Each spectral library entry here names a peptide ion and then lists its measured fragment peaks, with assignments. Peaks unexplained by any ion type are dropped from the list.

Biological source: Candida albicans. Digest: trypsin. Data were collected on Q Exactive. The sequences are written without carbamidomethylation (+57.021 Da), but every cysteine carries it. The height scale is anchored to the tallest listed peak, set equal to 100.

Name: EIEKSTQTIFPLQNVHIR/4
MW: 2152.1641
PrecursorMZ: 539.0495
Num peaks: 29
175.119 6 y1+
183.149 15 int PL-CO
211.144 7 int PL
215.139 10 a2+
217.133 3 int FP-CO
225.123 2 b2-H2O+
245.129 3 int FP
288.203 5 y2+
339.203 5 int PLQ
425.262 13 y3+
450.226 3 b8-H2O++
453.244 2 int PLQN
524.329 7 y4+
569.288 3 b5-H2O+
589.305 2 b10++
621.351 2 y5-NH3+
638.373 27 y5+
670.338 5 b6-H2O+
689.370 4 int PLQNVH
749.408 15 y6-NH3+
766.432 52 y6+
798.400 5 b7-H2O+
879.515 39 y7+
899.450 8 b8-H2O+
917.455 4 b8+
976.568 100 y8+
1012.529 3 b9-H2O+
1123.641 37 y9+
1177.603 2 b10+
Conf.: 99%

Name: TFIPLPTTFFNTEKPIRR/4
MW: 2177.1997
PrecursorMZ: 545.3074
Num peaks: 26
171.113 2 int PT-CO
175.119 6 y1+
183.149 10 int IP-CO
199.107 1 int PT
211.144 4 int IP
221.128 28 a2+
249.123 15 b2+
362.210 1 b3+
541.358 2 y4+
669.455 3 y5+
899.546 1 y7+
996.567 1 y8-NH3+
1013.584 6 y8+
1143.638 1 y9-NH3+
1160.652 11 y9+
1290.697 2 y10-NH3+
1307.724 11 y10+
1390.758 3 y11-H2O+
1391.761 3 y11-H2O+ iso1
1408.769 22 y11+
1491.803 2 y12-H2O+
1509.819 21 y12+
1588.853 17 y13-H2O+
1606.869 100 y13+
1719.958 6 y14+
1817.009 5 y15+
Conf.: 99%

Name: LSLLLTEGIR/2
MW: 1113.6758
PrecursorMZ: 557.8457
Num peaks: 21
84.045 8 imm. E-H2O
86.097 100 imm. L/I
102.055 6 imm. E
143.118 5 int GI-CO
171.113 3 int GI
173.128 6 a2+
175.119 11 y1+
183.113 4 b2-H2O+
187.143 2 int LT-CO
199.180 9 int LL-CO
201.123 10 b2+
215.139 2 int LT
227.175 7 int LL
288.203 2 y2+
296.197 13 b3-H2O+
314.207 5 b3+
345.224 6 y3+
575.315 16 y5+
688.401 21 y6+
801.482 20 y7+
1001.590 3 y9+
Conf.: 99%

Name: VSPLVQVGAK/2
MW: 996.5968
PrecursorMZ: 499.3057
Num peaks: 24
70.066 42 imm. P
72.082 30 imm. V
84.045 5 imm. Q-NH3
84.081 12 imm. K-NH3
86.097 40 imm. L/I
101.071 10 imm. Q
129.102 19 y1-H2O+
147.113 9 y1+
159.113 18 a2+
187.109 12 b2+
200.139 3 y2-H2O+
218.150 5 y2+
228.134 3 int VGA
275.171 17 y3+
310.212 3 int PLV
374.241 11 y4+
384.226 3 int VQVG
438.271 3 int PLVQ
485.276 3 y5-NH3+
502.299 10 y5+
601.367 48 y6+
714.453 25 y7+
811.502 100 y8+
898.533 6 y9+
Conf.: 99%

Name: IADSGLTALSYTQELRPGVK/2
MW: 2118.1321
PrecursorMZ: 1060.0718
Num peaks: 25
185.128 2 b2+
258.144 2 int SGL
260.089 2 int DSG
300.154 3 b3+
400.255 10 y4+
416.216 4 a5+
444.211 8 b5+
556.356 6 y5+
640.332 5 b7-H2O+
669.442 10 y6+
729.383 12 b8+
798.478 5 y7+
824.459 3 b9-H2O+
926.544 7 y8+
1027.592 22 y9+
1190.648 25 y10+
1277.683 100 y11+
1373.751 5 y12-NH3+
1390.779 48 y12+
1461.809 22 y13+
1462.800 30 y13+ iso1
1562.859 45 y14+
1732.955 6 y16+
1819.998 10 y17+
2119.140 53 prec+
Conf.: 99%